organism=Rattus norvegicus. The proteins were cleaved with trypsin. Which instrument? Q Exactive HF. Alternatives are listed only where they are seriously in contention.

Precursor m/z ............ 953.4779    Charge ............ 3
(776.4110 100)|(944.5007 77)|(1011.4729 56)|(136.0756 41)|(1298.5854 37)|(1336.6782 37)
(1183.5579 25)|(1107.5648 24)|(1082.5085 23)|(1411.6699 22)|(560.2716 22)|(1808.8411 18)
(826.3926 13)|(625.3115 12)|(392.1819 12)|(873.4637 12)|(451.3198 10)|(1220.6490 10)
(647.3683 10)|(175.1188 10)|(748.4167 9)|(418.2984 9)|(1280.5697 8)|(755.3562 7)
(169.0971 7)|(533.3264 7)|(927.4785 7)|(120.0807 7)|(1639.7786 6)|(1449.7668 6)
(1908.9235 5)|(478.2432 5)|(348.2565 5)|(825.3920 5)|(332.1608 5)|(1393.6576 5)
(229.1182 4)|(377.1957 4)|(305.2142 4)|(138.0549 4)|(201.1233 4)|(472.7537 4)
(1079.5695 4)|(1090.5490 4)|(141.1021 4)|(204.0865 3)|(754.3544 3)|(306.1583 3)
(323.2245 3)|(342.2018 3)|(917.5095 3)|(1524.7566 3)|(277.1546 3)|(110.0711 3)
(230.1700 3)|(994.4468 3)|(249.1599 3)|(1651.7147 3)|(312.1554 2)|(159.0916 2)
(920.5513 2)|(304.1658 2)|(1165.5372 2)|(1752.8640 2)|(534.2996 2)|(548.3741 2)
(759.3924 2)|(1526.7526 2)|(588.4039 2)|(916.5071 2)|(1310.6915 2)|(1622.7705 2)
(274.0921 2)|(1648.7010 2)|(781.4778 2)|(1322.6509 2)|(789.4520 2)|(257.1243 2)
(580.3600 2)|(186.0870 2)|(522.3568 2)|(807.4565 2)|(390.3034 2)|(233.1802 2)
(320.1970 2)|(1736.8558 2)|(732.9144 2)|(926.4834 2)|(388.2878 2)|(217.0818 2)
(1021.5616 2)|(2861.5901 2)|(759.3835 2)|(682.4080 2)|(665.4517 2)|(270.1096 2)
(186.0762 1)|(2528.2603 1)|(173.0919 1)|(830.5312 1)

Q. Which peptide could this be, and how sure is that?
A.
* (+304.21)-IDNEPAYLDILDTAGQAEFTAMR 99%

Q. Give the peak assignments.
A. immonium F 120.08 | immonium Y 136.08 | int. PA-CO 141.10 | int. PA 169.10 | int. TA 173.09 | y1 175.12 | int. GQ 186.09 | int. LD-CO 201.12 | int. DT 217.08 | int. LD 229.12 | int. YL-CO 249.16 | int. AGQ 257.12 | int. YL 277.15 | tag ion 305.21 | y2 306.16 | int. PAY 332.16 | int. LDI 342.20 | y3 377.20 | a1 390.30 | int. YLD 392.18 | b1 418.30 | y4 478.24 | b2 533.33 | int. PAYLD 560.27 | y5 625.31 | b3 647.37 | a4 748.42 | y6 754.35 | b4-NH3 759.38 | b4 776.41 | y7 825.39 | b5 873.46 | a6 916.51 | b6-H2O 926.48 | b6-NH3 927.48 | b6 944.50 | a7 1079.57 | b7 1107.56 | y11-NH3 1165.54 | b8 1220.65

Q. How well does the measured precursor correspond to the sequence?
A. From the calculated m/z, 953.4782, an error of -0.3 ppm follows.

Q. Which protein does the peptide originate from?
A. GTP-binding protein Rit2 (Rit2, Q5BJQ5), residues 63 to 85.